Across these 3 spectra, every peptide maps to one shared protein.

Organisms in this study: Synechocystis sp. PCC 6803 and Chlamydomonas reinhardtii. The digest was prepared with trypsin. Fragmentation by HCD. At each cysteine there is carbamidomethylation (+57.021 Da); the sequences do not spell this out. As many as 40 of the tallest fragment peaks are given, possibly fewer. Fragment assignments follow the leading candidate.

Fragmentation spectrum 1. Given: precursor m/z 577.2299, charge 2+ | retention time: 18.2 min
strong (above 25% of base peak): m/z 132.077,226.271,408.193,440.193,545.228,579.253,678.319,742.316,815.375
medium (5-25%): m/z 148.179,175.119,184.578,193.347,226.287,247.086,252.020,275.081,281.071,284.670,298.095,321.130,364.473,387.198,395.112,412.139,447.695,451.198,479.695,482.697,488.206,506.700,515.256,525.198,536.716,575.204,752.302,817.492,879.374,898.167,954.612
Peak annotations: 175.119 y(1); 451.198 y(3); 579.253 y(4); 742.316 y(5); 879.374 y(6); 440.193 y(6)^2+; 275.081 b(2); 412.139 b(3); 575.204 b(4); 387.198 y(3)-64; 515.256 y(4)-64; 678.319 y(5)-64; 815.375 y(6)-64; 408.193 y(6)-64^2+; 395.112 b(3)-17; 247.086 a(2); 545.228 parent-64^2+
Suggested sequence: NCHYQM[Oxidation]ER
Estimated probability: 99%
Not ruled out: n/a

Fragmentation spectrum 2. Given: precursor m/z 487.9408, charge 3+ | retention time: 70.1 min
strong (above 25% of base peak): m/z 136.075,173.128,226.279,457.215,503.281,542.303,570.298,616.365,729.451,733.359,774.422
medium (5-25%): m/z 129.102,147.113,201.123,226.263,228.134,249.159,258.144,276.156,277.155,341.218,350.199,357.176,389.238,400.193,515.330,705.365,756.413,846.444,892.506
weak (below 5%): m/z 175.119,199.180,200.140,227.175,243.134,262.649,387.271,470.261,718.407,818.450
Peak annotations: 147.113 y(1); 276.156 y(2); 389.238 y(3); 503.281 y(4); 616.365 y(5); 729.451 y(6); 892.506 y(7); 400.193 b(3); 457.215 b(4); 570.298 b(5); 733.359 b(6); 846.444 b(7); 129.102 y(1)-18; 258.144 y(2)-18; 542.303 a(5); 705.365 a(6); 818.450 a(7); 199.180 int(II-28); 200.140 int(IN-28); 227.175 int(II); 228.134 int(IN); 243.134 int(LE); 249.159 int(IY-28); 277.155 int(IY); 341.218 int(IIN); 357.176 int(NLE); 470.261 int(INLE); 136.075 imm Y
Suggested sequence: RQDGIYIINLEK
Estimated probability: 99%
Not ruled out: n/a

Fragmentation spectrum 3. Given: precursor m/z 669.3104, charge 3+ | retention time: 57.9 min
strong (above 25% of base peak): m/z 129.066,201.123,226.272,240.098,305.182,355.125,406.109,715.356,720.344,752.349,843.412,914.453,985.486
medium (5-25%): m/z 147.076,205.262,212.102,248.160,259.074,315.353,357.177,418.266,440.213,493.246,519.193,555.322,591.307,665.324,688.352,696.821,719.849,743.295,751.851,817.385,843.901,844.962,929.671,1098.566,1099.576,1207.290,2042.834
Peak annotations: 248.160 y(2); 305.182 y(3); 418.266 y(4); 555.322 y(5); 715.356 y(6); 843.412 y(7); 914.453 y(8); 985.486 y(9); 493.246 y(9)^2+; 1098.566 y(10); 696.821 y(12)^2+; 817.385 y(14)^2+; 201.123 y(4)-17^2+; 751.851 y(13)-18^2+; 752.349 y(13)-17^2+; 240.098 b(2)-18; 355.125 b(3)-18; 743.295 b(6)-18; 357.177 int(QDI); 1099.576 y(10) M+1
Suggested sequence: EQDIQM[Oxidation]M[Oxidation]LAAQCHLGTK
Estimated probability: 99%
Not ruled out: n/a

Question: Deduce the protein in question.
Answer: Small ribosomal subunit protein uS2 (CHLREDRAFT_126059, A8IB25, Chlamydomonas reinhardtii).

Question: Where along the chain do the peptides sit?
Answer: EQDIQMMLAAQCHLGTK (7-23), NCHYQMER (24-31), RQDGIYIINLEK (37-48).

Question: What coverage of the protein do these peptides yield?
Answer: They account for 37 of the protein's 279 residues (13%).